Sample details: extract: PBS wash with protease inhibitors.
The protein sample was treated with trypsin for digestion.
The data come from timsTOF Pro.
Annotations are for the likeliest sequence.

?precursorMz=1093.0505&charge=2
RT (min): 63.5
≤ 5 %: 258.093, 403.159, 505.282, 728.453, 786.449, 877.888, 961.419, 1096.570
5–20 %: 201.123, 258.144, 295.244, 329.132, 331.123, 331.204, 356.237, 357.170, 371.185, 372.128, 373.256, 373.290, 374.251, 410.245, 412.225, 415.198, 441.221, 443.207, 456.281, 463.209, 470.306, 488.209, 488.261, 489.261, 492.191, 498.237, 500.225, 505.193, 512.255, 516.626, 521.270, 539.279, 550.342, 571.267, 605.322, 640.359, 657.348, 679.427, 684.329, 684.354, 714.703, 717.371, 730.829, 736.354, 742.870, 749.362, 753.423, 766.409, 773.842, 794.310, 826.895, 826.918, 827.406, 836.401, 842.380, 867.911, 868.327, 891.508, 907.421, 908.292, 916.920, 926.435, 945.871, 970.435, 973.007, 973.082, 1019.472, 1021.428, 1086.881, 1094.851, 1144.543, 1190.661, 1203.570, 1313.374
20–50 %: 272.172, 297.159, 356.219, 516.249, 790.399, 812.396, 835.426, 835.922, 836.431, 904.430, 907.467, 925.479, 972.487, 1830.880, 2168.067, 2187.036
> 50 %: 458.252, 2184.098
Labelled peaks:
  272.17 y2+
  356.22 b3+
  441.22 y3-NH3+
  458.25 y3+
  498.24 b4-H2O+
  516.25 b4+
  605.32 y4+
  742.87 y12-NH3++
  790.40 y6+
  812.40 b7+
  826.92 y14-NH3++
  835.43 y14++
  835.92 y14++ M+1
  907.47 b8-H2O+
  925.48 b8+
  1019.47 y8+
Best hit: EILC[+57.0215]PAQIQLDNGQFWPR
Match confidence: firm, 99%
Modified residues: carbamidomethylation on C4; Chemical formula: C98H149N27O28S; Cleavages seen: 9 of 17; Order not shown by the fragments: E1-L3, P5-Q7, Q9-L10, D11-N12, G13-Q14, P17-R18